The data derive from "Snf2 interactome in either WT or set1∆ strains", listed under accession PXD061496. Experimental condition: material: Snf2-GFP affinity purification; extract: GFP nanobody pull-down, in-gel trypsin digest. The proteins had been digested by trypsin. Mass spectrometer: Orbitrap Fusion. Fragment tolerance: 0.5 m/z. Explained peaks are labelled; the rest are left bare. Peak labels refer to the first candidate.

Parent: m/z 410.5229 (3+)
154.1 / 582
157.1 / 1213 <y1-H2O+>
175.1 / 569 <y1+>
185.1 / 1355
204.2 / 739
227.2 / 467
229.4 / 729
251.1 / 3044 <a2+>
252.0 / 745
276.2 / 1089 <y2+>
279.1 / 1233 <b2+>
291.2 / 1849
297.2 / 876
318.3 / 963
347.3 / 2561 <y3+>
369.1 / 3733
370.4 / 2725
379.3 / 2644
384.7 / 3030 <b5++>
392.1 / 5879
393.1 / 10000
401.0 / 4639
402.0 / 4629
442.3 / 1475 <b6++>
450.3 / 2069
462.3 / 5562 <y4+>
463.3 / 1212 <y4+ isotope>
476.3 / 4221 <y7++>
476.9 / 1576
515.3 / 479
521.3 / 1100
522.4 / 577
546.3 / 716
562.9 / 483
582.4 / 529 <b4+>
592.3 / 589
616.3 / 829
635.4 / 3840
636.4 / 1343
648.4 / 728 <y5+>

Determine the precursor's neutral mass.
Taking the proton mass 1.00728 off the m/z and then multiplying by 3 gives 1228.547 Da.

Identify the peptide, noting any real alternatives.
DYRFE[Carbamidomethyl]DATR (confidence 90%)

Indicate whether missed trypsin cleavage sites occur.
The sequence shows 1: after R3.